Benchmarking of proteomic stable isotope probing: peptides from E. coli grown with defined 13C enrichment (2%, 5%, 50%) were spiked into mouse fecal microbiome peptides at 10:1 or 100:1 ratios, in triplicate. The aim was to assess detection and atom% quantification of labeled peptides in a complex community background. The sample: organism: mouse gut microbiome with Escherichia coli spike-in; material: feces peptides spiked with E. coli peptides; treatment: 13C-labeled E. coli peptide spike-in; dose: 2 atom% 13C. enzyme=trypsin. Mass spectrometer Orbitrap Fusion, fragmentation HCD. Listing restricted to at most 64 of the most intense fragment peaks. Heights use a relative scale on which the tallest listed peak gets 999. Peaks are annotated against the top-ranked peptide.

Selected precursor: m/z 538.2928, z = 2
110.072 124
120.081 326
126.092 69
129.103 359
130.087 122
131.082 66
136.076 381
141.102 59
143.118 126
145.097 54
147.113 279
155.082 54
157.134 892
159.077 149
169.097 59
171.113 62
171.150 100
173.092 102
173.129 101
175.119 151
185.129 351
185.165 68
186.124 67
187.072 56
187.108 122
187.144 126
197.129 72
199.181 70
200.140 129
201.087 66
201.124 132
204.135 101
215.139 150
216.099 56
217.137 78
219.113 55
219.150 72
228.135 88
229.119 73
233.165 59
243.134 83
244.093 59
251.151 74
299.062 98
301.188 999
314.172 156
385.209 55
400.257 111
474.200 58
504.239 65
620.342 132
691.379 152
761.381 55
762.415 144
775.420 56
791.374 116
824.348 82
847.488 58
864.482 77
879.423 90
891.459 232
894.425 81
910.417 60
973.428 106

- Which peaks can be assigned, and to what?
  147.113 y1 | 204.135 y2 | 301.188 y3 | 400.257 y4 | 620.342 y6 | 691.379 y7 | 762.415 y8 | 891.459 y9 | 185.129 b2 | 314.172 b3 | 385.209 b4 | 129.103 y1-H2O | 130.087 y1-NH3 | 186.124 y2-H2O | 187.108 y2-NH3 | 157.134 a2 | 155.082 internal-PG | 173.092 internal-EA-CO | 197.129 internal-VP | 201.087 internal-EA | 215.139 internal-IE-CO | 243.134 internal-IE | 136.076 immonium Y

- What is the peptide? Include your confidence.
  #1 AIEAAGYVPGK (prob. 99%)

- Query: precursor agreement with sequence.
  Expected m/z 538.2928; deviation +0.1 ppm.

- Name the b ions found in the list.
  b2, b3 and b4.

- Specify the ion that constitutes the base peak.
  m/z 301.188 is identified as y3, representing the last 3 residues (PGK), charge 1+.

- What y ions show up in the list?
  y1, y2, y3, y4, y6, y7, y8 and y9.